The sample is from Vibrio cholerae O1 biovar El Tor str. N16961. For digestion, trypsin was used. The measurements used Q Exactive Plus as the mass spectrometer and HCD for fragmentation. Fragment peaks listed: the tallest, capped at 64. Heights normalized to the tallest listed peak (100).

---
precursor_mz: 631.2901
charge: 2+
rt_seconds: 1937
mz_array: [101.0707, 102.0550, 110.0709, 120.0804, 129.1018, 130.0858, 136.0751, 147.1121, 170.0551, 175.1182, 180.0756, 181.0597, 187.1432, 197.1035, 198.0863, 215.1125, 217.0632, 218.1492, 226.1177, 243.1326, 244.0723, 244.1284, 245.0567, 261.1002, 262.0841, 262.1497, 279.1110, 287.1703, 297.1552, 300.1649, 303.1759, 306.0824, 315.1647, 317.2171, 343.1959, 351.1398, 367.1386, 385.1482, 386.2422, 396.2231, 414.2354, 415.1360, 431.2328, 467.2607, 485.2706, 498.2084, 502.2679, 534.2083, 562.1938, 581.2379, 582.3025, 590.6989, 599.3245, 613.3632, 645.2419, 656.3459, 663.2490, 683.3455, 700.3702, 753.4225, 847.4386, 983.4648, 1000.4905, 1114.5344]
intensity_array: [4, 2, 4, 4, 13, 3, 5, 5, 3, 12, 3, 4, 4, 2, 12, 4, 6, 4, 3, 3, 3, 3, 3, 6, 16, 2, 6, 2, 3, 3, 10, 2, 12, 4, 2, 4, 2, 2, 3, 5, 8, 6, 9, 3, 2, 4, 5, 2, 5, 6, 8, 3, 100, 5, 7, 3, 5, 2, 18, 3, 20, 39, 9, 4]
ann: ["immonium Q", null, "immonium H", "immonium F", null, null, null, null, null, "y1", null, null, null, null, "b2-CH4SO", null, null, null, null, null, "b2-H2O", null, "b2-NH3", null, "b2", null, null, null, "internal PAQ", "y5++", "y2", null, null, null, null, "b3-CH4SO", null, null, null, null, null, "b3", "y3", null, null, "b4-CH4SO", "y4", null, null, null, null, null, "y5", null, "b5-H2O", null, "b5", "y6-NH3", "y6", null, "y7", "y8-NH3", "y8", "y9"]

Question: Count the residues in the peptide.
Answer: Length: 10 residues.

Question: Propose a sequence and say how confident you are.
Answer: M[+15.9949]NH[+15.9949]FTPAQQR, probability 0.90

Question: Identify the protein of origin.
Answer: Probable queuosine precursor transporter (VC_2706, Q9KNM6), residues 1 to 10.

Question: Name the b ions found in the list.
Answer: b2, b3 and b5.